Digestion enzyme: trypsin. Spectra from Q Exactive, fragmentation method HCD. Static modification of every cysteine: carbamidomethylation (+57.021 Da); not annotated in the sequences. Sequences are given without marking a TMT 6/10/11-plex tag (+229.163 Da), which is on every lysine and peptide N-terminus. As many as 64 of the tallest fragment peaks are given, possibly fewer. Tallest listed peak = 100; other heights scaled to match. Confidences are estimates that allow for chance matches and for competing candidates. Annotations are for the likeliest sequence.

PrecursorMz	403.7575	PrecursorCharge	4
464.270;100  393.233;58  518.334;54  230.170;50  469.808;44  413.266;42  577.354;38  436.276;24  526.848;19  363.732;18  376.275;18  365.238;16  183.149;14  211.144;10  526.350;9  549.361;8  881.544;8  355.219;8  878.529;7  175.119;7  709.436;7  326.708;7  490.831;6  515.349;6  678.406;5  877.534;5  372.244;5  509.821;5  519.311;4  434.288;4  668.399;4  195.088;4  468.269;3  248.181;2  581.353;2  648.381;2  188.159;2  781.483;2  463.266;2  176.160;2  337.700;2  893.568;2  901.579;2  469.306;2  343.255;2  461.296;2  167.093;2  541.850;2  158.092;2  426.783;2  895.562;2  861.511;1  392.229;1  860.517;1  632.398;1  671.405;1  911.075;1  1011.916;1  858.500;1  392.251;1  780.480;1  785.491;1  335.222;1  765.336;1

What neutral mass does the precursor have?
Subtract 1.00728 from the m/z and multiply the result by 4: 1611.001 Da.

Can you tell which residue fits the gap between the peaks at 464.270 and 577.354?
The separation is 113.084, consistent with leucine or isoleucine (L/I) at residue mass 113.084.

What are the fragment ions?
m/z 376.275: y1
m/z 335.222: y3^2
m/z 363.732: y4^2
m/z 413.266: y5^2
m/z 469.808: y6^2
m/z 518.334: y7^2
m/z 393.233: b1
m/z 464.270: b2
m/z 577.354: b3
m/z 515.349: y2-17
m/z 326.708: y3-17^2
m/z 709.436: y4-17
m/z 355.219: y4-17^2
m/z 461.296: y6-17^2
m/z 509.821: y7-17^2
m/z 365.238: a1
m/z 436.276: a2
m/z 549.361: a3
m/z 167.093: GH-28 internal
m/z 183.149: LP-28 internal
m/z 195.088: GH internal
m/z 211.144: LP internal
m/z 230.170: cleaved tag

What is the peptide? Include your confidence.
YALPLVGHRK
Chance of being right: 99%
Other candidates: none

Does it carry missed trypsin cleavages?
1 (after R9).

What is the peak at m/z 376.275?
m/z 376.275 is assigned as y1, that is, the last residue (K), charge 1+.

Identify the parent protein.
Protein disulfide-isomerase A4 (PDIA4, P13667), residues 392 to 401.